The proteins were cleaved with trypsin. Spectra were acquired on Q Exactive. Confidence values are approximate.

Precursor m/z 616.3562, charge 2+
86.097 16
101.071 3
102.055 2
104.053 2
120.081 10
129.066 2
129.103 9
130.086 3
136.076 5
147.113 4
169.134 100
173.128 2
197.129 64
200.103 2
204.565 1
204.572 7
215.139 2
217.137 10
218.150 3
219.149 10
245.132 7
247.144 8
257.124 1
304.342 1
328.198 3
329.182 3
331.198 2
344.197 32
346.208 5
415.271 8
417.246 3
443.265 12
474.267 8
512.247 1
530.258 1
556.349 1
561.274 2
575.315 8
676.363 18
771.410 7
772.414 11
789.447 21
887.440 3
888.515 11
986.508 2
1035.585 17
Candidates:
  PVFVITTGAQAK, firm, 99%
Monoisotopic mass: 1230.6972 Da
Intensity explained: 88%
Bond coverage: 10 of 11
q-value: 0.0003
Precursor neutral mass: 1230.698 Da
Fragment matches: 147.11 is y1 +K; 218.15 is y2 +A; 346.21 is y3 +Q; 417.25 is y4 +A; 474.27 is y5 +G; 575.32 is y6 +T; 676.36 is y7 +T; 789.45 is y8 +I; 888.52 is y9 +V; 1035.59 is y10 +F; 197.13 is b2 +PV; 344.20 is b3 +F; 443.27 is b4 +V; 556.35 is b5 +I; 129.10 is y1-H2O; 130.09 is y1-NH3; 328.20 is y3-H2O; 329.18 is y3-NH3; 772.41 is y8-NH3; 169.13 is a2; 415.27 is a4; 129.07 is int. GA; 200.10 is int. AQ; 215.14 is int. IT; 219.15 is int. VF-CO; 247.14 is int. VF; 257.12 is int. GAQ; 86.10 is imm L/I; 101.07 is imm Q; 120.08 is imm F